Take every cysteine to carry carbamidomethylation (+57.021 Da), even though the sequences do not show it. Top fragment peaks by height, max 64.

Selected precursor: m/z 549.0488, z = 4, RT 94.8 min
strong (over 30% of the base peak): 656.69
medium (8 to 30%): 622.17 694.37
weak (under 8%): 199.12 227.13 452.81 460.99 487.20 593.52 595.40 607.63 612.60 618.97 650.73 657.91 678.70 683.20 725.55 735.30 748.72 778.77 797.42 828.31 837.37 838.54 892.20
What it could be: {"LLLAKVSLLGPDHFQEHFE": "99%"}
Elemental formula: C103H157N25O28 | Monoisotopic mass: 2192.1630 Da | Mass error: +1.4 ppm | Share of listed intensity explained: 84% | Bond coverage: 8 of 18 | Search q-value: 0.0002 | From protein: Probable acetolactate synthase small subunit (SPBC14C8.04, O60086) | Organism: Schizosaccharomyces pombe | Neutral mass: 2192.166 Da
Annotation:
m/z 593.52: y9^2+
m/z 622.17: y10^2+
m/z 678.70: y11^2+
m/z 778.77: y13^2+
m/z 828.31: y14^2+
m/z 618.97: y16^3+
m/z 656.69: y17^3+
m/z 694.37: y18^3+
m/z 227.13: b2
m/z 199.12: a2

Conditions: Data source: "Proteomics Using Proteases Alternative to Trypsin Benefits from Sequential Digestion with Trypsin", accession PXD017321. Organism: Schizosaccharomyces pombe OY26. The sample: strain: oy26; material: whole cell lysate; extract: in-gel digest with GluC. Peptides were produced with Glu-C as the protease. Fragmentation: CID; instrument: LTQ Orbitrap Elite. Fragment tolerance: 0.5 m/z.